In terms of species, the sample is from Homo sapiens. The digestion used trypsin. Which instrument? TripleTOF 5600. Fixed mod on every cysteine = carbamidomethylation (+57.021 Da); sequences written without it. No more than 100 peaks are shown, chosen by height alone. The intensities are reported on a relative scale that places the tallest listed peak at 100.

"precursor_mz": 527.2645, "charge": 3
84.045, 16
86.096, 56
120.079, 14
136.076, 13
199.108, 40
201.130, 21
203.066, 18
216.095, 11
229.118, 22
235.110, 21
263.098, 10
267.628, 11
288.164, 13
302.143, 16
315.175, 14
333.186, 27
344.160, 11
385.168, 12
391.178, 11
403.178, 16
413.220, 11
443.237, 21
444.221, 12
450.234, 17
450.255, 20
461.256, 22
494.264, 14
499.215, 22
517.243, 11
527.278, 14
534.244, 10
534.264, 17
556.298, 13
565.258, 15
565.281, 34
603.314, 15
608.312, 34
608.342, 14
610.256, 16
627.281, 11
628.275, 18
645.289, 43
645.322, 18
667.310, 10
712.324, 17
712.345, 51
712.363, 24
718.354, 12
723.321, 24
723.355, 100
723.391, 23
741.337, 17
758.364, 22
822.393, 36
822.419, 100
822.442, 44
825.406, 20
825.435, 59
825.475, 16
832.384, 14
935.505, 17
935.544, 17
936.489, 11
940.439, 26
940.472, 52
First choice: SDVTNQLVDFQWK
Assignment confidence: 0.99
Could also be: none close
PTMs: none | Elemental formula: C71H106N18O23 | Calculated mass: 1578.7678 Da | Error: +2.4 ppm | Intensity explained: 38% | Bonds covered: 8 of 12 | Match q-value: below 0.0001 | Protein match: COMM domain-containing protein 6 (COMMD6, Q7Z4G1) | Location: 13-25 | Organism: Homo sapiens | Residues whose order the peaks leave open: S1-D2, V3-T4, N5-Q6, W12-K13
Annotation: y_6 at 822.419 | y_5 at 723.355 | imm(L/I) at 86.096 | b_6 at 645.289 | y_4 at 608.312 | y_2 at 333.186 | b_7 at 758.364 | y_3 at 461.256 | b_5-H2O at 499.215 | b_2 at 203.066 | y_7 at 935.505 | b_7-NH3 at 741.337 | b_4 at 403.178 | imm(Q-NH3) at 84.045 | imm(F) at 120.079 | b_4-H2O at 385.168 | y_3-NH3 at 444.221 | b_6-H2O at 627.281 | internal TNQ at 344.160